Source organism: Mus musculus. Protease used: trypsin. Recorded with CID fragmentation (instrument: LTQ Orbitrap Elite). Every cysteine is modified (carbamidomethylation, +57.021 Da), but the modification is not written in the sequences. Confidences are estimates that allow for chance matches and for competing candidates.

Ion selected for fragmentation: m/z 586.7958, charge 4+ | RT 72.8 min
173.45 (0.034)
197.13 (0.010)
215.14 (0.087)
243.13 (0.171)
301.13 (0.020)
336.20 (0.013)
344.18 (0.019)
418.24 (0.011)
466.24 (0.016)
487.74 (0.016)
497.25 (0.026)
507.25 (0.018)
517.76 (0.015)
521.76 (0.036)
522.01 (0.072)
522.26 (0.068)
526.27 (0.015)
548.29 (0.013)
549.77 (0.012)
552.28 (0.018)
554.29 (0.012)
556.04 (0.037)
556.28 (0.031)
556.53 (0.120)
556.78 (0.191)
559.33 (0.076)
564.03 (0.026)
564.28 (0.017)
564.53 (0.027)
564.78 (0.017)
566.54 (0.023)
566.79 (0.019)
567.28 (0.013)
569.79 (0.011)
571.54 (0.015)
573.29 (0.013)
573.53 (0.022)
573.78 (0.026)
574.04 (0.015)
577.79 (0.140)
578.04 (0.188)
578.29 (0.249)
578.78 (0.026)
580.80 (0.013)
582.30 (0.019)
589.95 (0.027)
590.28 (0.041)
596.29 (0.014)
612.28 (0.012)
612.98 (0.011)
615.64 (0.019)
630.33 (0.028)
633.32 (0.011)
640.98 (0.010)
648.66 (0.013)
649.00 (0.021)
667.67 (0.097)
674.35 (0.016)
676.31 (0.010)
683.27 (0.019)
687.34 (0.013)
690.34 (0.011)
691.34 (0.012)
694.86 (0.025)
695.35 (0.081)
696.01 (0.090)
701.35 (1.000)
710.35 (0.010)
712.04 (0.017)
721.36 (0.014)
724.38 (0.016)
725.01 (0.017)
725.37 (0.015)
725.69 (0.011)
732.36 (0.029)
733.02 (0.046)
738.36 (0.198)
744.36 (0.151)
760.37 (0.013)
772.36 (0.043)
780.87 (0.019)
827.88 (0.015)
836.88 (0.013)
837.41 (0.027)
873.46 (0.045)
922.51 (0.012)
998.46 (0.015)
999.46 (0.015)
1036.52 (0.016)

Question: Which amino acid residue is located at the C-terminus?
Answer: Lysine (K).

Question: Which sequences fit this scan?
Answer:
#1 IETGVRQGDEVSVHYDPMIAK | confident, 99%

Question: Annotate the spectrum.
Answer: 701.35 [y19+++], 243.13 [b2], 744.36 [y20+++], 667.67 [y18+++], 215.14 [a2], 559.33 [y5], 772.36 [y14-NH3++], 630.33 [y11++], 649.00 [y17+++ 13C], 301.13 [internal-HY], 615.64 [y16+++], 582.30 [prec-H2O++++], 344.18 [b3], 780.87 [y14++], 487.74 [y8++], 526.27 [y19++++], 998.46 [b18-H2O++], 648.66 [y17+++], 580.80 [y10++]